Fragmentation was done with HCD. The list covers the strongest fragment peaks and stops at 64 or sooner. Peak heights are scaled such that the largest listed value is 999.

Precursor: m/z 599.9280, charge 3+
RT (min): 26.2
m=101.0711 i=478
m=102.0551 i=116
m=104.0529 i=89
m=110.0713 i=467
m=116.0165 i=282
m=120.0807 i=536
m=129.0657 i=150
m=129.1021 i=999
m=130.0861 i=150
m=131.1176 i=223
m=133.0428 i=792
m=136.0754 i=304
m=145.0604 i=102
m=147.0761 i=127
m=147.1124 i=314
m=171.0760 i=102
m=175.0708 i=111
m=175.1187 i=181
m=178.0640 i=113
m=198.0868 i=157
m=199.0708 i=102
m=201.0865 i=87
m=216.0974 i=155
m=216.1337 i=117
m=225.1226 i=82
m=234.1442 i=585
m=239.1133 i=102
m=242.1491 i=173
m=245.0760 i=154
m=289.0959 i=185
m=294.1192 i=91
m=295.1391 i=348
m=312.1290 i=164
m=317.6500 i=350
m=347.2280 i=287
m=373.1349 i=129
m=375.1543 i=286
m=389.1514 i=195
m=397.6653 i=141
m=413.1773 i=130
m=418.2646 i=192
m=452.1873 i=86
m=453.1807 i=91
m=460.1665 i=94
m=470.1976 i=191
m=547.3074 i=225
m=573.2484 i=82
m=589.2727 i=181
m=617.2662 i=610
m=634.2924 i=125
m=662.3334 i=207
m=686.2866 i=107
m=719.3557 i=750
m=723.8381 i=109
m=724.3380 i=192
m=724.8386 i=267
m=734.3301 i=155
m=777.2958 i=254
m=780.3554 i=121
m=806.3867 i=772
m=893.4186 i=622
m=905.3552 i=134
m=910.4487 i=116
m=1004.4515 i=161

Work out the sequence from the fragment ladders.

Charge 3+ and m/z 599.9280 put the neutral mass of the precursor at 1796.762 Da.

The y series goes from the C-terminus, and its starting value is water plus a proton (19.018):
y1 147.1124: +128.0946 = K
y2 234.1442: +87.0318 = S
y3 347.2280: +113.0838 = L/I
y4 418.2646: +71.0366 = A
y5 547.3074: +129.0428 = E
y6 662.3334: +115.0260 = D
y7 719.3557: +57.0223 = G
y8 806.3867: +87.0310 = S
y9 893.4186: +87.0319 = S
Step from the last y ion to MH+: 904.35 = a stretch that the mass alone does not identify

Take a proton (1.007) as the start and read the b series from the N-terminus:
b2 175.0708: +174.0635 = tentatively S + S
b3 312.1290: +137.0582 = H
b4 413.1773: +101.0483 = T
b5 470.1976: +57.0203 = G
b6 617.2662: +147.0686 = F
b7 777.2958: +160.0296 = C(+57.02)
b8 905.3552: +128.0594 = Q

Reading, N- to C-terminus: <174.0635>HTGFC(+57.02)QSSGDEALSK (unresolved stretches are given as masses). Any L could be I.

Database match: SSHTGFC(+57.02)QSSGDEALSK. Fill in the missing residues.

SS accounts for the 174.0635 gap (calc. 174.064).
Total: 1796.764 Da calculated, 1796.762 Da from the precursor.

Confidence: very high, 99%
Ion assignments:
147.1124 → y1+
234.1442 → y2+
347.2280 → y3+
418.2646 → y4+
547.3074 → y5+
662.3334 → y6+
719.3557 → y7+
806.3867 → y8+
893.4186 → y9+
175.0708 → b2+
312.1290 → b3+
413.1773 → b4+
470.1976 → b5+
617.2662 → b6+
777.2958 → b7+
389.1514 → b7++
905.3552 → b8+
453.1807 → b8++
129.1021 → y1-H2O+
130.0861 → y1-NH3+
216.1337 → y2-H2O+
1004.4515 → y10-NH3+
294.1192 → b3-H2O+
198.0868 → b4-H2O++
452.1873 → b5-H2O+
147.0761 → a2+
589.2727 → a6+
145.0604 → int(SG)
201.0865 → int(EA)
216.0974 → int(QS)
239.1133 → int(HT)
245.0760 → int(DE)
289.0959 → int(C(+57.02)Q)
373.1349 → int(GDEA)
101.0711 → Q immonium
102.0551 → E immonium
110.0713 → H immonium
120.0807 → F immonium
133.0428 → C(cam) immonium